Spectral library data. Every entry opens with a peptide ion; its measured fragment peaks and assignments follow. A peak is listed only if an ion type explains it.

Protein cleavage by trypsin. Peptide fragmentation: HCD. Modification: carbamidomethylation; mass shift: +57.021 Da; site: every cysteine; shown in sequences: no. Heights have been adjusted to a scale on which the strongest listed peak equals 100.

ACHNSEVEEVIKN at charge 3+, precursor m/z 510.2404
<pre>
72.081 <100.0> "immonium V"
84.045 <45.2> "immonium E-H2O"
84.081 <60.4> "immonium K-NH3"
86.097 <55.9> "immonium L/I"
87.056 <8.0> "immonium N"
101.108 <4.2> "immonium K"
102.055 <50.9> "immonium E"
110.072 <38.6> "immonium H"
133.061 <8.9> "y1"
244.129 <7.6> "y2-NH3"
261.156 <30.3> "y2"
358.160 <9.6> "EVE internal"
369.133 <8.6> "b3"
374.240 <7.3> "y3"
483.175 <5.4> "b4"
570.211 <5.4> "b5"
681.242 <5.2> "b6-H2O"
699.251 <7.2> "b6"
</pre>
Match probability: 0.99